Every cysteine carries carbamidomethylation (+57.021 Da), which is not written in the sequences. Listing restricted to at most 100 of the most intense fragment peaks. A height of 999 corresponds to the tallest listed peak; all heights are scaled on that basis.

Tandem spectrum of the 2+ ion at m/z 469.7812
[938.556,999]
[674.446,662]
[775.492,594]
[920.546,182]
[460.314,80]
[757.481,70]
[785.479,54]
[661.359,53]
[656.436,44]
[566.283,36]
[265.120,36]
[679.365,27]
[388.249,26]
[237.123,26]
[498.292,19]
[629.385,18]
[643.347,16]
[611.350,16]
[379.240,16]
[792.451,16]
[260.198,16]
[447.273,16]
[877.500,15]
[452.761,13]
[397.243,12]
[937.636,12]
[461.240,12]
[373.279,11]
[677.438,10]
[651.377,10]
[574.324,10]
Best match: YTK(+86.04)SILK
Probability: 90%
Lower-ranked matches: none found
Modifications: hydroxyisobutyrylation on K3
Molecular formula: C44H75N9O13
Calculated monoisotopic mass: 937.5484 Da
Backbone bonds with an ion: 6 of 6
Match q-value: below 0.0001
Source protein: Peptidyl-prolyl cis-trans isomerase FKBP3 (Fkbp3, Q62446)
Protein positions: 111-117
Protein's organism: Mus musculus
Fragment annotation: 237.123 a2 | 260.198 y2 | 265.120 b2 | 373.279 y3 | 379.240 y6-H2O++ | 388.249 y6++ | 460.314 y4 | 461.240 b3-H2O | 566.283 b4 | 656.436 y5-H2O | 661.359 b5-H2O | 674.446 y5 | 679.365 b5 | 757.481 y6-H2O | 775.492 y6 | 792.451 b6 | 938.556 precursor

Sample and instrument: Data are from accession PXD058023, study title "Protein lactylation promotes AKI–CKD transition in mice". Taxon: Mus musculus. Conditions of this sample: material: kidney. Protein digestion was performed with trypsin. MS used: timsTOF Pro. Multiply charged fragments may be listed at their singly charged m/z, since the data were charge-deconvoluted.